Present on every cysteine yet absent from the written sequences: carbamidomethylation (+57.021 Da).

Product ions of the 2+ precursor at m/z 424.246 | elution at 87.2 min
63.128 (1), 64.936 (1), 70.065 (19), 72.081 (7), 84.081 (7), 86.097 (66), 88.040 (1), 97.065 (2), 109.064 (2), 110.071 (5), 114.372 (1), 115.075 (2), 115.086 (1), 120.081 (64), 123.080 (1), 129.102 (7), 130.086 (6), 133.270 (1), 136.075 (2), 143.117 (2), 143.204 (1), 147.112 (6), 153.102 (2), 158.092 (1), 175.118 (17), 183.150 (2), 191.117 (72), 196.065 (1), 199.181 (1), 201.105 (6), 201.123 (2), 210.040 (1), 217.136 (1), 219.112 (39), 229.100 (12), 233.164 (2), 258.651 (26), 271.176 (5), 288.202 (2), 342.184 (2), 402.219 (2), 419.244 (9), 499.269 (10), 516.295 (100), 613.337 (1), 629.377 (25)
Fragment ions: P immonium = 70.07; L/I immonium = 86.10; F immonium = 120.08; y1-17 = 158.09; y1 = 175.12; a2 = 191.12; internal PM-28 = 201.11; b2 = 219.11; internal PM = 229.10; y4(2+) = 258.65; y2-17 = 271.18; y2 = 288.20; internal LPM = 342.18; y3-17 = 402.22; y3 = 419.24; y4-17 = 499.27; y4 = 516.30; y5 = 629.38
Peptide: AFLPMIR
Certainty: 99%
Modifications: none
Explained intensity: 87%
Backbone bonds with an ion: 5 of 6
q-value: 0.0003
Precursor neutral mass: 846.477 Da

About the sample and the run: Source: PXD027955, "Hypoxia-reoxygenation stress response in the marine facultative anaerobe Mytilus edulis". The biological source of the sample is Mytilus edulis. The proteins underwent trypsin digestion. Run on Q Exactive.